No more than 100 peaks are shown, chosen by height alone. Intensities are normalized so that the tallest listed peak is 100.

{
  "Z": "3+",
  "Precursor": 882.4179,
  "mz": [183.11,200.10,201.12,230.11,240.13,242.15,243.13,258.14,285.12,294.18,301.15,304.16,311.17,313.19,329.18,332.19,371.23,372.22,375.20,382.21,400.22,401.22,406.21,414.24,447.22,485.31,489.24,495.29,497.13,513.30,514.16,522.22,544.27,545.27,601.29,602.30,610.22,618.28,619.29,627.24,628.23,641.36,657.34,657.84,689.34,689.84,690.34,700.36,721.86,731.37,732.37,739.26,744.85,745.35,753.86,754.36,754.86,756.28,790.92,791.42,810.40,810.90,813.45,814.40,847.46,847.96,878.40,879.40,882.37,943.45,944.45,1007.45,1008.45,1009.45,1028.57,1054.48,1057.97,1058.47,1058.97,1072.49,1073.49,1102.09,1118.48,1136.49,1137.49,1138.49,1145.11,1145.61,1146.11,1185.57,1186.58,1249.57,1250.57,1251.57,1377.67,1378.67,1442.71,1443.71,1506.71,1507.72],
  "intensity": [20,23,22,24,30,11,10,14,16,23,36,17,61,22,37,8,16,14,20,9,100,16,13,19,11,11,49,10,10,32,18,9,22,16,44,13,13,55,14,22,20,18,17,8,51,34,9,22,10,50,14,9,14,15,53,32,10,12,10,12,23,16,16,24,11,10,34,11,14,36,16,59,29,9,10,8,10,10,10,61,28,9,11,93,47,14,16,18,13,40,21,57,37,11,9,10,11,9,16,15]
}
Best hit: VTQAIQSFC(triox)LEKIEEM(ox)LENAER [probable]
PTMs: trioxidation on C9 and oxidation on M16 | Chemical formula: C110H181N29O42S2 | Calculated monoisotopic mass: 2644.2360 Da | Mass error: -1.6 ppm | Backbone bonds with an ion: 17 of 21 | Protein match: Double-strand break repair protein MRE11 (MRE11, P49959) | Organism: Homo sapiens | Precursor neutral mass: 2644.232 Da | Order not shown by the fragments: V1-T2, S7-C9, E21-R22
Annotated peaks:
  304.16 y2
  375.20 y3
  489.24 y4
  618.28 y5
  731.37 y6
  878.40 y7
  1007.45 y8
  1136.49 y9
  1249.57 y10
  1377.67 y11
  689.34 y11^2
  1506.71 y12
  753.86 y12^2
  810.40 y13^2
  201.12 b2
  329.18 b3
  400.22 b4
  513.30 b5
  641.36 b6
  943.45 y8-64
  1072.49 y9-64
  1118.48 y9-18
  1185.57 y10-64
  657.34 y11-64^2
  1442.71 y12-64
  721.86 y12-64^2
  744.85 y12-18^2
  1057.97 y17-18^2
  183.11 b2-18
  311.17 b3-18
  382.21 b4-18
  495.29 b5-18
  1378.67 b12-18
  372.22 a4
  485.31 a5
  200.10 QA internal
  230.11 TQ internal
  240.13 EK-18 internal
  242.15 IQ internal
  243.13 LE internal
  258.14 EK internal
  301.15 TQA internal
  313.19 QAI internal
  371.23 LEK internal
  414.24 TQAI internal
  514.16 QSFC(triox) internal
  522.22 C(triox)LEK internal
  401.22 b4 13C
  619.29 y5 13C
  657.84 y11-64^2 13C
  689.84 y11^2 13C
  690.34 y11^2 13C2
  732.37 y6 13C
  745.35 y12-18^2 13C
  754.36 y12^2 13C
  754.86 y12^2 13C2
  810.90 y13^2 13C
  879.40 y7 13C
  944.45 y8-64 13C
  1008.45 y8 13C
  1009.45 y8 13C2
  1058.47 y17-18^2 13C
  1058.97 y17-18^2 13C2
  1073.49 y9-64 13C
  1137.49 y9 13C
  1138.49 y9 13C2
  1186.58 y10-64 13C
  1250.57 y10 13C
  1251.57 y10 13C2
  1443.71 y12-64 13C
  1507.72 y12 13C

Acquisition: In terms of species, the sample is from Homo sapiens. Proteins were subjected to digestion with trypsin. Instrument used: Orbitrap Exploris 480. Processing: isotope clusters collapsed and converted to charge 1; other peaks left as measured.